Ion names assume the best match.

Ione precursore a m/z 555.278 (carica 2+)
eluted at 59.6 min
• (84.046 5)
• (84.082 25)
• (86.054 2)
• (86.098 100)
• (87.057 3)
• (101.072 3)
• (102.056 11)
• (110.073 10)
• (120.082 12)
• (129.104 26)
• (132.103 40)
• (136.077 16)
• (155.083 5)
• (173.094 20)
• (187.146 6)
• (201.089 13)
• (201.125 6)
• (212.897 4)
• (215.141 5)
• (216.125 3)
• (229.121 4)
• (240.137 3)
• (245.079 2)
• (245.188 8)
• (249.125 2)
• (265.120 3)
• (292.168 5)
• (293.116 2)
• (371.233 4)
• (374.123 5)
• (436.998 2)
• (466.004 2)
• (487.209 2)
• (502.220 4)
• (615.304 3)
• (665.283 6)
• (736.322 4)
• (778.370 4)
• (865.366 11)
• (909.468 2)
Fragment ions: Imm-L/I at 86.098 | y1 at 132.103 | Imm-K-NH3 at 84.082 | a2 at 173.094 | Imm-Y at 136.077 | b2 at 201.089 | b7 at 865.366 | Imm-E at 102.056 | y2 at 245.188 | int DEE at 374.123 | int YK at 292.168 | Imm-E-H2O at 84.046 | int KDEE at 502.220 | b6 at 736.322 | int EY-CO at 265.120 | int DE at 245.079 | int EY at 293.116 | y7 at 909.468 | int DEEL at 487.209
Candidate sequences:
- AEYKDEELL, 70%
- DEELSQYLL, 30%
The evidence is split between these peptides.
Measured neutral mass: 1108.541 Da

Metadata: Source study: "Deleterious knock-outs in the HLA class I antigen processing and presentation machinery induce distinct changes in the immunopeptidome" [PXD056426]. The sample derives from Homo sapiens. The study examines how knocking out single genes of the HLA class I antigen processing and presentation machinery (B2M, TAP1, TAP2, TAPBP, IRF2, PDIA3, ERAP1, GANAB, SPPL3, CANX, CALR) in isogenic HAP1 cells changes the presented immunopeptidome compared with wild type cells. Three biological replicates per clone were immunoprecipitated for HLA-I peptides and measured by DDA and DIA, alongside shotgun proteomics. Conditions of this sample: strain: HAP1; material: cultured cells; extract: HLA class I immunopeptides (W6/32 immunoprecipitation). The peptides were not produced by a protease digestion step. Tandem mass spectra were obtained on Q Exactive HF by means of HCD fragmentation.